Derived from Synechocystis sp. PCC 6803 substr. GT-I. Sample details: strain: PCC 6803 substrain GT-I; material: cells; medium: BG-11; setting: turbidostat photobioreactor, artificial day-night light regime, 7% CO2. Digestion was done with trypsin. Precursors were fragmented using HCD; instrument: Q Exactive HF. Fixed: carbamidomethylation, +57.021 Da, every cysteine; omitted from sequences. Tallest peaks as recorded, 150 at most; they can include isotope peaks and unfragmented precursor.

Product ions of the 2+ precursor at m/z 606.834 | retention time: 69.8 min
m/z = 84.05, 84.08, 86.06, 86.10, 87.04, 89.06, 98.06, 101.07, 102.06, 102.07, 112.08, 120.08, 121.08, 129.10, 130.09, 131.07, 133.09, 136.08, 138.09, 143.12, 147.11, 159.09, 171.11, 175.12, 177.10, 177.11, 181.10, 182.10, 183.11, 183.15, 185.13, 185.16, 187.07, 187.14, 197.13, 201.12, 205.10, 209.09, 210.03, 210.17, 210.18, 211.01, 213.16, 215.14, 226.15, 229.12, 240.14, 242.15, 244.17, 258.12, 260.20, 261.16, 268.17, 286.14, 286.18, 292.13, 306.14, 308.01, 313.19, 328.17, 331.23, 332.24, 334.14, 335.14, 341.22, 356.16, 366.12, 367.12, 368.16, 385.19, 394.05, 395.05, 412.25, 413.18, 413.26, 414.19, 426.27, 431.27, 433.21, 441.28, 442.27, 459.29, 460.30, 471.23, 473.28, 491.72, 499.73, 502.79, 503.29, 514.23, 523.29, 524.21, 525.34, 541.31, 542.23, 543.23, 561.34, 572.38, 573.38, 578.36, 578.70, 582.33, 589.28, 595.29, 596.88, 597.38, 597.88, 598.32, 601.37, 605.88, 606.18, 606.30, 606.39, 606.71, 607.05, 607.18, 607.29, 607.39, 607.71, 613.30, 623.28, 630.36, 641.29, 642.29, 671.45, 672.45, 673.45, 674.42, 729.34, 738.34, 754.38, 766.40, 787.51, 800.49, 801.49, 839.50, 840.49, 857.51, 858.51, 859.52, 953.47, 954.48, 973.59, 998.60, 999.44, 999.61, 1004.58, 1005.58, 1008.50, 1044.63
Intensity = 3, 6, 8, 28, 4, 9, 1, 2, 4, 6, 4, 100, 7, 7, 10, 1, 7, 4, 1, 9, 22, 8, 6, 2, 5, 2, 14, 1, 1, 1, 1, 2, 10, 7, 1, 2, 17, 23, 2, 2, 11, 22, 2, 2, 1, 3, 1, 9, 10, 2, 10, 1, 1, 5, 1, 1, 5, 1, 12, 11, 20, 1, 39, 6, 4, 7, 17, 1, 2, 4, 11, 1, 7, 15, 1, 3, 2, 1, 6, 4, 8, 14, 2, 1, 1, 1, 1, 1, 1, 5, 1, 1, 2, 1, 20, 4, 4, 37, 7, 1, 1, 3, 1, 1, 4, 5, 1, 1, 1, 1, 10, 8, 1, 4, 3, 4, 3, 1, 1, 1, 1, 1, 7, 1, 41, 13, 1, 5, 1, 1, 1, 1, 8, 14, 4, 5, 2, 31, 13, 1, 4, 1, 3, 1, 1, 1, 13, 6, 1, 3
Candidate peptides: {"(pyro)-QPFGEVLQALK": "99%"}
Intensity explained: 71%
From protein: Elongation factor G-like protein (sll0830, Q55421)
Organism: Synechocystis sp.
Observed mass: 1211.653 Da
Peak assignments: a1 84.05 | imm. K-NH3 84.08 | imm. L/I 86.10 | imm. Q 101.07 | imm. E 102.06 | imm. F 120.08 | imm. F+i 121.08 | y1-H2O 129.10 | y1-NH3 130.09 | y1 147.11 | int. FG-CO 177.10 | a2 181.10 | a2+i 182.10 | int. AL 185.13 | int. VL-CO 185.16 | int. GE 187.07 | int. EV-CO 201.12 | int. FG 205.10 | b2 209.09 | int. VL 213.16 | int. EV 229.12 | int. LQ 242.15 | y2 260.20 | int. GEV 286.14 | int. LQA 313.19 | a3 328.17 | y3 331.23 | y3+i 332.24 | int. FGE 334.14 | int. FGE+i 335.14 | int. VLQ 341.22 | b3 356.16 | a4 385.19 | int. VLQA 412.25 | b4 413.18 | int. VLQA+i 413.26 | b4+i 414.19 | int. LQAL 426.27 | int. FGEV 433.21 | y4-H2O 441.28 | y4-NH3 442.27 | y4 459.29 | y4+i 460.30 | y9²⁺ 502.79 | a5 514.23 | b5-H2O 524.21 | b5 542.23 | b5+i 543.23 | y5 572.38 | y5+i 573.38 | prec-NH3²⁺ 598.32 | a6 613.30 | b6-H2O 623.28 | b6 641.29 | b6+i 642.29 | y6 671.45 | y6+i 672.45 | y6+2i 673.45 | b7 754.38 | y7 800.49 | y7+i 801.49 | y8-H2O 839.50 | y8 857.51 | y8+i 858.51 | y8+2i 859.52 | b9 953.47 | b9+i 954.48 | y9 1004.58 | y9+i 1005.58